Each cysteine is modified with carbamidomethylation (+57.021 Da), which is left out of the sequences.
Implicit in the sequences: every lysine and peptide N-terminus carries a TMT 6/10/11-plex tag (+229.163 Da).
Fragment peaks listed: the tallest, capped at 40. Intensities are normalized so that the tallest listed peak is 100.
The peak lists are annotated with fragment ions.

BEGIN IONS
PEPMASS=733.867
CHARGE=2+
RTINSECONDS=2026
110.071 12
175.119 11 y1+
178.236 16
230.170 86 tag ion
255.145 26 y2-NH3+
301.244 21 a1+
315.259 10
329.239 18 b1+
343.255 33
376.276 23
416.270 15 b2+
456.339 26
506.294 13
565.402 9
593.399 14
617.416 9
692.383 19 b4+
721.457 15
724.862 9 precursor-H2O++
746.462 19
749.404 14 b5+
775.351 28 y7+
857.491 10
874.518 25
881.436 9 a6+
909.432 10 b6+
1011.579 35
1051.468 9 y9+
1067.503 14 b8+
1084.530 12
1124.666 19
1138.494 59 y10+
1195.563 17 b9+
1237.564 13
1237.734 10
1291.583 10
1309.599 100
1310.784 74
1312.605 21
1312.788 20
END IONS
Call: VSFEGCTGQPR
Probability correct: 0.99
Modifications: only the fixed ones
Chemical formula: C59[13C]4H100N17[15N]O20S
Monoisotopic mass: 1465.7187 Da
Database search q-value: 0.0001
Protein match: Cadherin-1 (CDH1, A0ABI7W4I5)
Residues the ladder does not order: F3-E4, T7-G8

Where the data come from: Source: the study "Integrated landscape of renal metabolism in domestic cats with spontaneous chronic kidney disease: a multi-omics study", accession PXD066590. The sample was taken from Felis catus. Sample conditions: material: kidney medulla. The enzyme used for digestion was trypsin. For these measurements the instrument was Orbitrap Fusion Lumos.